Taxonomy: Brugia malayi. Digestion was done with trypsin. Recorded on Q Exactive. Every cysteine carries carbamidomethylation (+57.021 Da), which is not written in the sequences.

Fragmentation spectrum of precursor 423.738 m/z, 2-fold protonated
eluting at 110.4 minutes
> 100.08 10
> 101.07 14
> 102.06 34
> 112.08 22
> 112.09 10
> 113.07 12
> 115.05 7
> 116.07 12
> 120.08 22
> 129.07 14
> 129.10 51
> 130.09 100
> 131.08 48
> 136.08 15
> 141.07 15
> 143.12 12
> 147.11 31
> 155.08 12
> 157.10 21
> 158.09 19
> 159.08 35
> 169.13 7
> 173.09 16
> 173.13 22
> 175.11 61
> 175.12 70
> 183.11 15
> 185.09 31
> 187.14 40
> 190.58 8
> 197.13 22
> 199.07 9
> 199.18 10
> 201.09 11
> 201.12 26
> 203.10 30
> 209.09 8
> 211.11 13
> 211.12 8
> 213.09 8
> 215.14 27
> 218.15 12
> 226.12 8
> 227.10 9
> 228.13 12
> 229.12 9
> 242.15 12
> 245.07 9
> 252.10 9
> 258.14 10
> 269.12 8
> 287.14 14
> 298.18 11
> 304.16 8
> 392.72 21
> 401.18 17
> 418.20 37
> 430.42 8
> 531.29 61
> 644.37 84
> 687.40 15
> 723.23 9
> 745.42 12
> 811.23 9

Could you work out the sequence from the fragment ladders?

The neutral mass calculated from the precursor m/z 423.738 and charge 2+ is 845.461 Da.

The y series goes from the C-terminus, and its starting value is water plus a proton (19.018):
y1 175.12: +156.10 = R
y2 304.16: +129.04 = E
y3 418.20: +114.04 = N
y4 531.29: +113.09 = L/I
y5 644.37: +113.08 = L/I
y6 745.42: +101.05 = T
Delta mass, final y ion to intact peptide (MH+): 101.05 = T

The matching peptide is TTLINER; 845.461 Da is its calculated mass. Note that the steps do not separate L from I.

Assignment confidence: 99%
Fragment assignments:
* 102.06 = E immonium
* 112.09 = R-NH3 immonium
* 158.09 = y1-NH3
* 175.11 = a2
* 175.12 = y1
* 185.09 = b2-H2O
* 203.10 = b2
* 287.14 = y2-NH3
* 298.18 = b3-H2O
* 304.16 = y2
* 401.18 = y3-NH3
* 418.20 = y3
* 531.29 = y4
* 644.37 = y5
* 745.42 = y6